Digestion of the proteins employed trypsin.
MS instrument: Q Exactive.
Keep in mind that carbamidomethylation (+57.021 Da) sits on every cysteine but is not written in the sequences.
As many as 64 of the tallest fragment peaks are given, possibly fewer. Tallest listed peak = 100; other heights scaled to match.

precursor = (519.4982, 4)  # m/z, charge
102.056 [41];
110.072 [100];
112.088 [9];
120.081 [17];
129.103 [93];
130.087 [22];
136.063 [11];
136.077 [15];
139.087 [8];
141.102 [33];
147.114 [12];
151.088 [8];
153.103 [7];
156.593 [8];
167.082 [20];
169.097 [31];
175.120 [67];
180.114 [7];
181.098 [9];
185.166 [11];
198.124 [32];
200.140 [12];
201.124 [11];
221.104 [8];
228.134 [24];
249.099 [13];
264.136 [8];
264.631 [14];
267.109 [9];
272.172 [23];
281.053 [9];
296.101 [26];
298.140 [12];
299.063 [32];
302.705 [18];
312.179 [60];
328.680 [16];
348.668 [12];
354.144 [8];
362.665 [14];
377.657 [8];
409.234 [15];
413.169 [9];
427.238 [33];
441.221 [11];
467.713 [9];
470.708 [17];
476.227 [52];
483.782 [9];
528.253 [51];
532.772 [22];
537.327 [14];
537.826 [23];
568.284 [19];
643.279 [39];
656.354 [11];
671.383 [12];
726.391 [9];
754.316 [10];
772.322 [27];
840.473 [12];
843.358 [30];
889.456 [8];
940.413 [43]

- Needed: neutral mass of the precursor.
  Subtract 1.00728 from the m/z and multiply the result by 4: 2073.964 Da.

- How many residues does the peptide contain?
  18 residues long.

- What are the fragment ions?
  m/z 175.12: y1
m/z 312.18: y2
m/z 156.59: y2²⁺
m/z 441.22: y3
m/z 528.25: y4
m/z 264.63: y4²⁺
m/z 643.28: y5
m/z 772.32: y6
m/z 843.36: y7
m/z 940.41: y8
m/z 470.71: y8²⁺
m/z 296.10: b2
m/z 362.67: b6²⁺
m/z 476.23: b8²⁺
m/z 532.77: b9²⁺
m/z 568.28: b10²⁺
m/z 754.32: y6-H2O
m/z 377.66: y6-H2O²⁺
m/z 198.12: b2-H3PO4
m/z 354.14: b6-NH3²⁺
m/z 427.24: b8-H3PO4²⁺
m/z 467.71: b8-NH3²⁺
m/z 483.78: b9-H3PO4²⁺
m/z 141.10: AP-CO internal
m/z 169.10: AP internal
m/z 200.14: LN-CO internal
m/z 228.13: LN internal
m/z 249.10: EH-H2O internal
m/z 267.11: EH internal
m/z 298.14: PAE internal
m/z 413.17: PAED internal
m/z 656.35: PPPHLN internal
m/z 102.06: imm. E
m/z 110.07: imm. H
m/z 112.09: imm. R-NH3

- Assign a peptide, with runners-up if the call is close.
  KS[Phospho]PPPHLNLAPAEDSEHR 99%